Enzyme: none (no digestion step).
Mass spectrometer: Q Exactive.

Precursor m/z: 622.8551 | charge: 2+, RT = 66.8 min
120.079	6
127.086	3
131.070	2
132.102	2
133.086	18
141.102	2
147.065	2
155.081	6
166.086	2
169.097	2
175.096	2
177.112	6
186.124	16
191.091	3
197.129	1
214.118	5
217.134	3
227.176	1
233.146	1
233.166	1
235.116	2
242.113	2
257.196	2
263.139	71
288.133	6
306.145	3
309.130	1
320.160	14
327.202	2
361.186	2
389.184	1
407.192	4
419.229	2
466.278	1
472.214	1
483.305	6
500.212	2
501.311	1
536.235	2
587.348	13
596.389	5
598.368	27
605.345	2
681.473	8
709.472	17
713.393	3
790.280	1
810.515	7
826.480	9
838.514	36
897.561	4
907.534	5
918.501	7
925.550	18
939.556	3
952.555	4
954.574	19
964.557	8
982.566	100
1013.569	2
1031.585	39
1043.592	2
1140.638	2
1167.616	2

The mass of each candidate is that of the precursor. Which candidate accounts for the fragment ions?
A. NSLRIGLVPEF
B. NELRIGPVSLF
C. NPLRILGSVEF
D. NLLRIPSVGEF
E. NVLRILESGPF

Select E (NVLRILESGPF). The number of matched b and y ions is 1 for A, 2 for B, 1 for C, 1 for D and 15 for E.

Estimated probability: 0.99
Ion assignments: {"166.09": "y1", "263.14": "y2", "320.16": "y3", "407.19": "y4", "536.24": "y5", "918.50": "y8", "1031.59": "y9", "214.12": "b2", "327.20": "b3", "483.31": "b4", "596.39": "b5", "709.47": "b6", "838.51": "b7", "925.55": "b8", "982.57": "b9", "389.18": "y4-H2O", "1013.57": "y9-H2O", "466.28": "b4-NH3", "907.53": "b8-H2O", "964.56": "b9-H2O", "186.12": "a2", "681.47": "a6", "810.52": "a7", "954.57": "a9", "127.09": "GP-CO internal", "155.08": "GP internal", "227.18": "IL internal", "242.11": "SGP internal", "120.08": "immonium F"}